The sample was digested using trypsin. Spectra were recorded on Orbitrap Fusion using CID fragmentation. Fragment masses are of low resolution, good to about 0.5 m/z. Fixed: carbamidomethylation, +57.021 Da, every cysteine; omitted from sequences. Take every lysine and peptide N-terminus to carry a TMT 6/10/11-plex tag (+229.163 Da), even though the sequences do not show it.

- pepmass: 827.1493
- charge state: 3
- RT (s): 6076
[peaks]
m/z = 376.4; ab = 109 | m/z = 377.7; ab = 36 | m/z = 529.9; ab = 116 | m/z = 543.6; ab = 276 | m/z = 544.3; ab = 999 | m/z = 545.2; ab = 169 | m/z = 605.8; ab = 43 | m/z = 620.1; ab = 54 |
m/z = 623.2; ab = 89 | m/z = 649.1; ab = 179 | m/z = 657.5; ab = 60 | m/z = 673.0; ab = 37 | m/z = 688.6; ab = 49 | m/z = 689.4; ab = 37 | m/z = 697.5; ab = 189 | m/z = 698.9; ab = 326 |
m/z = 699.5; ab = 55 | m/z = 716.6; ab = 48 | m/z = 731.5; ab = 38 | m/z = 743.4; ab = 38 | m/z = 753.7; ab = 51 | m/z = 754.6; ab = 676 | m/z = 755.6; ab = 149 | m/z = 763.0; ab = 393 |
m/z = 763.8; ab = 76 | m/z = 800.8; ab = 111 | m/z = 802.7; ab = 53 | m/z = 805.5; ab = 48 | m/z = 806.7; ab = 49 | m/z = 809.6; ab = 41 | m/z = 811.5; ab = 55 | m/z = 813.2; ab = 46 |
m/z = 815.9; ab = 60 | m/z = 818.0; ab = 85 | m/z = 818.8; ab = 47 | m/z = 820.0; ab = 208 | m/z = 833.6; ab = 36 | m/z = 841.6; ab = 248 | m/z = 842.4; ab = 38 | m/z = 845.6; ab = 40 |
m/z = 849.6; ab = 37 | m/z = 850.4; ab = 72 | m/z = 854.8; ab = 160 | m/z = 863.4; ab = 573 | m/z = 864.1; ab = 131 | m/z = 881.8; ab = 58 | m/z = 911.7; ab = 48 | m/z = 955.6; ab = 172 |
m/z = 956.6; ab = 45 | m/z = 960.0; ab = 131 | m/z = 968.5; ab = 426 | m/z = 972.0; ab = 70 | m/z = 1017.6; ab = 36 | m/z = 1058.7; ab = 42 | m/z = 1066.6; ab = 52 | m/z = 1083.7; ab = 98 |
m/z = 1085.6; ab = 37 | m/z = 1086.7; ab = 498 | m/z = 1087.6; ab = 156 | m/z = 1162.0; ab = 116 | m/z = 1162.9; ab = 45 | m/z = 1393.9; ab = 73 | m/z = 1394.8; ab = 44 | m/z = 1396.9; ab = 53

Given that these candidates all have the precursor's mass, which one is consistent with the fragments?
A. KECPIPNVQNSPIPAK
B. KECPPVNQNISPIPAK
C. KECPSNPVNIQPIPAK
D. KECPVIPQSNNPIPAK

Answer A: KECPIPNVQNSPIPAK. Matching b and y ions: 23 for A, 14 for B, 11 for C and 12 for D.

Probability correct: 99%
Peak annotations: 376.4 -> y1+ | 544.3 -> y3+ | 545.2 -> y3+ 13C | 649.1 -> y10++ | 657.5 -> y4+ | 697.5 -> y11++ | 698.9 -> b8++ | 716.6 -> b2+ | 754.6 -> y5+ | 755.6 -> y5+ 13C | 763.0 -> b9++ | 802.7 -> y13++ | 820.0 -> b10++ | 841.6 -> y6+ | 842.4 -> y6+ 13C | 854.8 -> b11-H2O++ | 863.4 -> b11++ | 955.6 -> y7+ | 968.5 -> b13++ | 1058.7 -> a5+ | 1066.6 -> y8-NH3+ | 1083.7 -> y8+ | 1086.7 -> b5+ | 1087.6 -> b5+ 13C | 1393.9 -> y11+ | 1394.8 -> y11+ 13C | 1396.9 -> b8+